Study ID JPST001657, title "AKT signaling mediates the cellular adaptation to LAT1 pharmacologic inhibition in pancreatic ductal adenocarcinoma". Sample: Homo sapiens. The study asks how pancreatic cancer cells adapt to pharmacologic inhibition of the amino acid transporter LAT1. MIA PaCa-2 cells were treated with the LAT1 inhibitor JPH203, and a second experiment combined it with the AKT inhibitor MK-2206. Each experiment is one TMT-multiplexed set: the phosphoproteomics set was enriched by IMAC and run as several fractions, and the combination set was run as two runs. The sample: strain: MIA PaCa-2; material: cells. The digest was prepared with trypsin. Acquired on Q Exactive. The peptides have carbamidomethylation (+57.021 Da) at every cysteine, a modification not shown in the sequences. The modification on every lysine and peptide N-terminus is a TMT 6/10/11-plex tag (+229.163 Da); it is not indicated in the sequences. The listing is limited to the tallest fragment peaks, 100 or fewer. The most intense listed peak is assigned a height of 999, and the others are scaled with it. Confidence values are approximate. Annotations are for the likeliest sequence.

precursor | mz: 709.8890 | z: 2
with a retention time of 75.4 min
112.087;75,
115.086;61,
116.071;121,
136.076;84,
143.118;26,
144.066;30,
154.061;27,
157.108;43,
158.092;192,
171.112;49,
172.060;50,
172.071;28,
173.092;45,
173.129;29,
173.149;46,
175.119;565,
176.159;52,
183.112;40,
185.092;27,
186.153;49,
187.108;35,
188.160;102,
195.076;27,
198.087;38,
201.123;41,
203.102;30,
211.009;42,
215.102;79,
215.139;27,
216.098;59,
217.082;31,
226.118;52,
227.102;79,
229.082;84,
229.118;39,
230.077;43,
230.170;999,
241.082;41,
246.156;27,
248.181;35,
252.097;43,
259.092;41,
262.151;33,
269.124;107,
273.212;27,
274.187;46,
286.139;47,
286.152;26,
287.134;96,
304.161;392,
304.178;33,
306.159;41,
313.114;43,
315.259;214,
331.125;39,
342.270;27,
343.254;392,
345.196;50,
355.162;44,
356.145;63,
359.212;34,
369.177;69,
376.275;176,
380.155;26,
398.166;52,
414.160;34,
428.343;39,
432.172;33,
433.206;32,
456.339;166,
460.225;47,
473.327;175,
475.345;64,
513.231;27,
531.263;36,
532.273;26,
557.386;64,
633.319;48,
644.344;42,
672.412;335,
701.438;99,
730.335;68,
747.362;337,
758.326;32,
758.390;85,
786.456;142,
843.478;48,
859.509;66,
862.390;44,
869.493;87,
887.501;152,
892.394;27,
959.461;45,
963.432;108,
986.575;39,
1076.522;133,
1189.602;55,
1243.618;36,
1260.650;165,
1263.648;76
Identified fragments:
  112.087 immonium R-NH3
  157.108 y1-H2O
  158.092 y1-NH3
  173.129 internal-TV-CO
  175.119 y1
  183.112 internal-TV-H2O
  198.087 internal-NT-H2O
  201.123 internal-TV
  215.139 internal-IT
  216.098 internal-NT
  217.082 internal-TD
  229.118 internal-VE
  230.077 internal-DN
  230.170 tag ion
  241.082 internal-EE-H2O
  259.092 internal-EE
  286.152 y2-H2O
  287.134 y2-NH3
  304.161 y2
  313.114 internal-TDN-H2O
  315.259 a1
  331.125 internal-TDN
  343.254 b1
  428.343 a2
  432.172 internal-TDNT
  433.206 y3
  456.339 b2
  532.273 y4
  557.386 b3
  633.319 y5
  672.412 b4
  730.335 y6-NH3
  747.362 y6
  786.456 b5
  859.509 a6
  862.390 y7
  869.493 b6-H2O
  887.501 b6
  963.432 y8
  986.575 b7
  1076.522 y9
Sequences that fit:
  LITDNTVEER - 99%
Mods: only the fixed ones
Backbone bonds with an ion: 9 of 9
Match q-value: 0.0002
Source protein: SWI/SNF-related matrix-associated actin-dependent regulator of chromatin subfamily A member 1 (SMARCA1, P28370)
Protein's organism: Homo sapiens
Precursor neutral mass: 1417.763 Da
Order not shown by the fragments: none